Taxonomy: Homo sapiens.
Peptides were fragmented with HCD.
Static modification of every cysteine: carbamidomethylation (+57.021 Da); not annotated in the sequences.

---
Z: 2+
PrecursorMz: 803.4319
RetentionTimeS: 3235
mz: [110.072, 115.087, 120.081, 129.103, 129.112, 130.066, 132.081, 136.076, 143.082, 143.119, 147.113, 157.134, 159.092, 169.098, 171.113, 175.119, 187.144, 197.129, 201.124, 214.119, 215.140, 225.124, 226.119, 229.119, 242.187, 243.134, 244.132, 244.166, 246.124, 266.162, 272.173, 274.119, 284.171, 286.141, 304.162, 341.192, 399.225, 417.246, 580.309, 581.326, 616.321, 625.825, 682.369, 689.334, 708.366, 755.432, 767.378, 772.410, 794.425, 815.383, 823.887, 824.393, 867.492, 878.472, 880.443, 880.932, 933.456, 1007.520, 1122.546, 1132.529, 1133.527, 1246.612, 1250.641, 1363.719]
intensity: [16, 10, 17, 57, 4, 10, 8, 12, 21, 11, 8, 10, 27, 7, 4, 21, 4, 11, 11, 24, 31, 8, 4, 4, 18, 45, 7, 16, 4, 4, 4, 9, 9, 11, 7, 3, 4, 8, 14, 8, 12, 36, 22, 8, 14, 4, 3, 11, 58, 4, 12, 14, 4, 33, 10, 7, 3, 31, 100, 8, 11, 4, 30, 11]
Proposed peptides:
1. ELLKDEGLQYLER | high, 99%
Error: +5.1 ppm
Cleavages seen: 10 of 12
Source protein: Leucine-rich repeat-containing protein 28 (LRRC28, Q86X40)
Protein's organism: Homo sapiens
Residues whose order the peaks leave open: E1-L2, G7-L8
Fragment annotation: 175.119 (y1 +R), 304.162 (y2 +E), 417.246 (y3 +L), 580.309 (y4 +Y), 708.366 (y5 +Q), 878.472 (y7 +GL), 1007.520 (y8 +E), 1122.546 (y9 +D), 1250.641 (y10 +K), 625.825 (y10 2+), 1363.719 (y11 +L), 682.369 (y11 2+), 243.134 (b2 +EL), 225.124 (b2-H2O), 581.326 (b5-H2O), 215.140 (a2), 794.425 (precursor-H2O 2+), 143.119 (internal-GL-CO), 171.113 (internal-GL), 242.187 (internal-LK), 244.132 (internal-KD), 136.076 (Imm-Y)